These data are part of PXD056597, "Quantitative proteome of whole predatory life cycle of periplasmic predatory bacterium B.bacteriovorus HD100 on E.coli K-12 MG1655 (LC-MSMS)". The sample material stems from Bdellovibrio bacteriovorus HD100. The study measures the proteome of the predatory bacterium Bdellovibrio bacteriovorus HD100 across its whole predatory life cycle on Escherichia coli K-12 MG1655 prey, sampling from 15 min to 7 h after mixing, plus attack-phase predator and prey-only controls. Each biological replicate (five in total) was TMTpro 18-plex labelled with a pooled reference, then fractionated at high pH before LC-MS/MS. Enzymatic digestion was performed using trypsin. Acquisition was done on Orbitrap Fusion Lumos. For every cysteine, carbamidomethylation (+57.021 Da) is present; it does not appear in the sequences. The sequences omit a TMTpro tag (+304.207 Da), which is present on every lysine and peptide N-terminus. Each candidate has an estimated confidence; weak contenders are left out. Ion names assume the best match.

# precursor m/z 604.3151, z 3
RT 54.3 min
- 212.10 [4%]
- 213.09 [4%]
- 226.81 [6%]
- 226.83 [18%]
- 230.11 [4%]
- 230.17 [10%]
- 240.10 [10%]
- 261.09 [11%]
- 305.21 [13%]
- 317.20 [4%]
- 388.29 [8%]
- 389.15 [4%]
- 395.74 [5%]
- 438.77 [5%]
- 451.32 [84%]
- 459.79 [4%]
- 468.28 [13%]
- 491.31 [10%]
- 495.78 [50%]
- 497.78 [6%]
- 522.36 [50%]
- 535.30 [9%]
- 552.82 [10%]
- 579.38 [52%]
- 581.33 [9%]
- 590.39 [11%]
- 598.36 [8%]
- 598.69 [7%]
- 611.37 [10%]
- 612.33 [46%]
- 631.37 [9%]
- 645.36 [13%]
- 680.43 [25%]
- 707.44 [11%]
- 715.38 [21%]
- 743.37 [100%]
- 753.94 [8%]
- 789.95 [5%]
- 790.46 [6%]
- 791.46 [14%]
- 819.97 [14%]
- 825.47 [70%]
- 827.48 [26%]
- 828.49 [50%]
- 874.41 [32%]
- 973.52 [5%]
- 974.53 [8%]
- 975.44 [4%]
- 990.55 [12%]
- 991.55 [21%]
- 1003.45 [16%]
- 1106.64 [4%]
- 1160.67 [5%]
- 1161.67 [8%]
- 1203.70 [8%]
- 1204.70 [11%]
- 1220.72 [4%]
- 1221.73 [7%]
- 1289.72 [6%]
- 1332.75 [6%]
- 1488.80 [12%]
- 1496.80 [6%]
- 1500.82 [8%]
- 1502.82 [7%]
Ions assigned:
743.37	b4
451.32	y1
579.38	y3
522.36	y2
612.33	b3
874.41	b5
680.43	y4
715.38	a4
1003.45	b6
791.46	y5-NH3
305.21	tag ion
468.28	b1
261.09	internal ME
395.74	y5-H2O^2
212.10	internal QT-H2O
230.11	internal QT
389.15	internal MEQ
Leading candidate: YSGMMEQTGAK (almost certain)
Mods: only the fixed ones
Formula: C65[13C]14H129N15[15N]4O24S2
Theoretical neutral mass: 1809.9250 Da
Mass error: -0.9 ppm
Backbone bonds with an ion: 9 of 10
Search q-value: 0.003
Source protein: Uncharacterized protein (Bd3558, Q6MHI4)
Precursor neutral mass: 1809.923 Da